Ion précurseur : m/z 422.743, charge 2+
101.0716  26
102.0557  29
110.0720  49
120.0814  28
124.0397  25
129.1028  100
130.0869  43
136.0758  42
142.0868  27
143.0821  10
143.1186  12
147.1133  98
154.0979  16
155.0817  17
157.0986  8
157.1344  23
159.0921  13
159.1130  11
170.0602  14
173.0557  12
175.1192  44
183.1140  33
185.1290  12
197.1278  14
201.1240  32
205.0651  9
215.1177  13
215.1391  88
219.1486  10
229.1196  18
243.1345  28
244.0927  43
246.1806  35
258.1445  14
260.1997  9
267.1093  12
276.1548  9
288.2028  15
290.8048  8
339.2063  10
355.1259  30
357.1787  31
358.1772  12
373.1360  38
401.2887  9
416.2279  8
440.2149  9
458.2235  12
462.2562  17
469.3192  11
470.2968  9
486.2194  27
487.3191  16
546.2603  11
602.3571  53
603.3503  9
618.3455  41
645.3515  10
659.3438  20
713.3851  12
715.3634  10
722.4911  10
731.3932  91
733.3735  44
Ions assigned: 147.1133 y1 +K, 246.1806 y2 +V, 487.3191 y4 +QI, 602.3571 y5 +D, 731.3932 y6 +E, 243.1345 b2 +IE, 486.2194 b4 +DQ, 129.1028 y1-H2O, 130.0869 y1-NH3, 470.2968 y4-NH3, 713.3851 y6-H2O, 215.1391 a2, 458.2235 a4, 355.1259 int EDQ-H2O, 357.1787 int DQI, 373.1360 int EDQ, 101.0716 imm(Q), 102.0557 imm(E)
Match: IEDQIVK (90%); else LEDQIVK (10%)
Mass alone cannot separate the I and L versions.
Theoretical neutral mass: 843.4702 Da; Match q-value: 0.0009

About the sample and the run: Taxon: Mus musculus. Cleaved with trypsin. Instrument: Q Exactive HF.